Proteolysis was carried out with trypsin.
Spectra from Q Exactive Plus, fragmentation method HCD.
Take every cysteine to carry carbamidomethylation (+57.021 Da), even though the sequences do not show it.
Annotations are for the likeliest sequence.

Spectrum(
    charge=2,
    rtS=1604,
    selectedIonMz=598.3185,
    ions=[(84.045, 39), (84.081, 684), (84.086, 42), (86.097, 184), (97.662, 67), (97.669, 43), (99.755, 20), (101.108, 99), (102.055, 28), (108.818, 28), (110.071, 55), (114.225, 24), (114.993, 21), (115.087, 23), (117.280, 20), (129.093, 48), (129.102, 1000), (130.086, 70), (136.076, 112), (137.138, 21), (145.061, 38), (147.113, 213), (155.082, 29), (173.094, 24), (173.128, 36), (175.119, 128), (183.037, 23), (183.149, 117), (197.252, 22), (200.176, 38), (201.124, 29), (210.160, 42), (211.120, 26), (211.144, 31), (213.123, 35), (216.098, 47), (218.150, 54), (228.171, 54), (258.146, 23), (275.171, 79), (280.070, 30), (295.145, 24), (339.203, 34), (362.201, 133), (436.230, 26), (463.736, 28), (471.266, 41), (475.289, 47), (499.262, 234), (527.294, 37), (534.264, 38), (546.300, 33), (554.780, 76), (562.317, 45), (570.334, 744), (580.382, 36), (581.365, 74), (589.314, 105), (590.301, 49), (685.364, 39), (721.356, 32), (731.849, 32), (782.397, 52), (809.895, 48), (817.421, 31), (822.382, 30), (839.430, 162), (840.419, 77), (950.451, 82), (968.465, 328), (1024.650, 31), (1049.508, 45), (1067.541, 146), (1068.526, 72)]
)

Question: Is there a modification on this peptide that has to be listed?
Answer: Modifications to report: none.

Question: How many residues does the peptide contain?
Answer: The peptide is 12 residues long.

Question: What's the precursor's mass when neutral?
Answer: By the relation M = (m/z − 1.00728) × 2, M is 1194.622 Da.

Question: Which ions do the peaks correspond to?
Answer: {"y1 +K": 147.113, "y2 +A": 218.150, "y3 +G": 275.171, "y4 +S": 362.201, "y5 +L": 475.289, "y6 +S": 562.317, "y8 +GY": 782.397, "y9 +G": 839.430, "y10 +E": 968.465, "y11 +V": 1067.541, "y11++": 534.264, "b2 +KV": 228.171, "b7": 721.356, "b11": 1049.508, "y1-H2O": 129.102, "y1-NH3": 130.086, "y2-NH3": 201.124, "y3-NH3": 258.146, "y10-H2O": 950.451, "b2-H2O": 210.160, "b2-NH3": 211.144, "b3-H2O": 339.203, "b8-NH3": 817.421, "a1": 101.108, "a2": 200.176, "parent-H2O++": 589.314, "int(SGA)": 216.098, "immonium E-H2O": 84.045, "immonium K-NH3": 84.081, "immonium L/I": 86.097, "immonium E": 102.055, "immonium Y": 136.076}

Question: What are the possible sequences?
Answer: KVEGGYSLSGAK (confidence 99%)

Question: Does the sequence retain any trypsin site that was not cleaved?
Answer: The enzyme failed to cut after K1, giving a count of 1.